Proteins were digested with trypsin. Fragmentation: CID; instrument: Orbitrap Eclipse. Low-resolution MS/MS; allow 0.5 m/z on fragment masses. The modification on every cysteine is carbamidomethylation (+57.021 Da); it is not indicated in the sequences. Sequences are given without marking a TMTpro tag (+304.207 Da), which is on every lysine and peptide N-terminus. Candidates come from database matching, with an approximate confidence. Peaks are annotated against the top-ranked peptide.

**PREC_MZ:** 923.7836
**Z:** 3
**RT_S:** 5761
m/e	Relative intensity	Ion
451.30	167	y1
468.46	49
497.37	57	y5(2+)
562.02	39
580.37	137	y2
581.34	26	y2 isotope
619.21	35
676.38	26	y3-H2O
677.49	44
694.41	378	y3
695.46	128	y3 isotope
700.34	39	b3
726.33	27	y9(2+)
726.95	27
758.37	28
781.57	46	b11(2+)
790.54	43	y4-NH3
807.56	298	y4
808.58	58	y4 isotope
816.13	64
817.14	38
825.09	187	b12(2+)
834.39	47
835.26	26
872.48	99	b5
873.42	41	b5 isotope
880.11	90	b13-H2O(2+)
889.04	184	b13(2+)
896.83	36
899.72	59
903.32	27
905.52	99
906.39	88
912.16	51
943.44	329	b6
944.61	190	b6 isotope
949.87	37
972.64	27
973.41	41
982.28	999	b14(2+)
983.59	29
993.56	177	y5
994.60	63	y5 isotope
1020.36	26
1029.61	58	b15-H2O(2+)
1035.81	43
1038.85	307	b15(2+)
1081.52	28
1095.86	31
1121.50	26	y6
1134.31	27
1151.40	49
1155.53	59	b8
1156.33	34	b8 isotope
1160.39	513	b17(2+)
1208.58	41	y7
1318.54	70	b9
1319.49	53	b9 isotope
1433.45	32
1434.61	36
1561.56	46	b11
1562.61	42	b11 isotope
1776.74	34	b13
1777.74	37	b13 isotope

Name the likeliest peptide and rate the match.
YTMGDAPDYDQSQWLNEK
Reliability: high, 99%
Not ruled out: none close